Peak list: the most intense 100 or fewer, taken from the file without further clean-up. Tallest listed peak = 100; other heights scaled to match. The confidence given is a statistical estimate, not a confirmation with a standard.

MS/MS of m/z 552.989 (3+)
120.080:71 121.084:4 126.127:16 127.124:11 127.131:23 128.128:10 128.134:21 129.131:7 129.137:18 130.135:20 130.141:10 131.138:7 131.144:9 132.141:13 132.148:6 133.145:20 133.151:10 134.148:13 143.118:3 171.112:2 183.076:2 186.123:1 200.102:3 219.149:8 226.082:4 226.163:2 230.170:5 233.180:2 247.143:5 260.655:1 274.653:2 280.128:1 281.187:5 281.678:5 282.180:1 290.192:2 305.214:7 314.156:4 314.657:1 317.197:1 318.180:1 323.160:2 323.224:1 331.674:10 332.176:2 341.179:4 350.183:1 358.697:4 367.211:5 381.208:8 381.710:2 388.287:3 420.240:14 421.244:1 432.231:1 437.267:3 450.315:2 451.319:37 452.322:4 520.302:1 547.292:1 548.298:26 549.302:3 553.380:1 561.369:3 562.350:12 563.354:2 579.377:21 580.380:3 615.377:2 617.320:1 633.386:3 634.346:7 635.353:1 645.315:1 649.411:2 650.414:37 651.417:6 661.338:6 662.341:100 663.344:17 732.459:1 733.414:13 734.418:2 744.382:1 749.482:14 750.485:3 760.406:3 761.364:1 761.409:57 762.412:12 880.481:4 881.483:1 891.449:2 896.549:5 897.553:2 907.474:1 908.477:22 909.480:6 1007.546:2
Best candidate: (+304.21)-DQNVFVAQK(+304.21) 99%
Modified residues: a TMTpro tag on the N-terminus and a TMTpro tag on K9
Chemical formula: C62[13C]14H123N15[15N]4O21
Calculated monoisotopic mass: 1655.9492 Da
Neutral mass: 1655.945 Da
Residues whose order the peaks leave open: none
Annotated peaks: 120.080: imm(F); 121.084: imm(F) M+1; 126.127: reporter; 127.124: reporter; 127.131: reporter; 128.128: reporter; 128.134: reporter; 129.131: reporter; 129.137: reporter; 130.135: reporter; 130.141: reporter; 131.138: reporter; 131.144: reporter; 132.141: reporter; 132.148: reporter; 133.145: reporter; 133.151: reporter; 134.148: reporter; 143.118: int. VA-CO; 171.112: int. VA; 200.102: int. AQ; 219.149: int. VF-CO; 226.163: y1^2; 247.143: int. VF; 281.678: y2-NH3^2; 282.180: y2-NH3^2 M+1; 290.192: y2^2; 305.214: tag ion; 317.197: y3-NH3^2; 318.180: int. FVA; 420.240: b1; 421.244: b1 M+1; 451.319: y1; 452.322: y1 M+1; 520.302: a2; 548.298: b2; 549.302: b2 M+1; 561.369: y2-H2O; 562.350: y2-NH3; 563.354: y2-NH3 M+1; 579.377: y2; 580.380: y2 M+1; 633.386: y3-NH3; 634.346: a3; 635.353: a3 M+1; 645.315: b3-NH3; 650.414: y3; 651.417: y3 M+1; 662.341: b3; 663.344: b3 M+1; 732.459: y4-NH3; 733.414: a4; 734.418: a4 M+1; 744.382: b4-NH3; 749.482: y4; 750.485: y4 M+1; 761.409: b4; 762.412: b4 M+1; 880.481: a5; 881.483: a5 M+1; 891.449: b5-NH3; 896.549: y5; 897.553: y5 M+1; 908.477: b5; 909.480: b5 M+1; 1007.546: b6

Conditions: In terms of species, the sample is from Homo sapiens. Digestion protease: trypsin. Run on Orbitrap Exploris 480, fragmented with HCD.